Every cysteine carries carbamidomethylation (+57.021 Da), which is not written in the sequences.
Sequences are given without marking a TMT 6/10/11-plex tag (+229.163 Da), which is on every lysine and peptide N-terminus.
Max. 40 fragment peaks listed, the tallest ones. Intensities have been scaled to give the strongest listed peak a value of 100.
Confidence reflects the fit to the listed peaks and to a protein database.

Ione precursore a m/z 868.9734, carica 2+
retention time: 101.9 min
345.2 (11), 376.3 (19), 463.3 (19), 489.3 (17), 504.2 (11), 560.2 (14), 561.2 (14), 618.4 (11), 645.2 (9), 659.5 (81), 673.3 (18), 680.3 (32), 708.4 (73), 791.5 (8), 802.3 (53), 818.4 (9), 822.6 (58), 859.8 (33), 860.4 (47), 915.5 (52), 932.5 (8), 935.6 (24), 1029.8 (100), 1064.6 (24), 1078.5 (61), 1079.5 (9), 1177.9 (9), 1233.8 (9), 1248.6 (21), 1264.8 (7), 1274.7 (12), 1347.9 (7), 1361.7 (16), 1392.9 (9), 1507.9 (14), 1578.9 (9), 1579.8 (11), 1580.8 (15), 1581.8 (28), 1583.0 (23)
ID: CNGFPGGSIELK (99%)
Elemental formula: C71[13C]8H127N17[15N]2O22S
Monoisotopic mass: 1735.9333 Da
Share of listed intensity explained: 44%
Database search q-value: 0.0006
Neutral mass: 1735.932 Da
Ions assigned: y1 = 376.3; y2 = 489.3; b2 = 504.2; b3 = 561.2; y3 = 618.4; a4 = 680.3; b4 = 708.4; y5 = 818.4; parent-H2O++ = 860.4; y7-NH3 = 915.5; y7 = 932.5; y8 = 1029.8; y10 = 1233.8; b10 = 1248.6; y11 = 1347.9; b11 = 1361.7

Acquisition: Material from Paratrimastix pyriformis was analysed. Sample conditions: material: cells; tmt channels: differential centrifugation subcellular fractions (LOPIT). Cleaved with trypsin. The spectra come from Orbitrap Fusion, and fragmentation was by CID. Fragment tolerance: 0.5 m/z.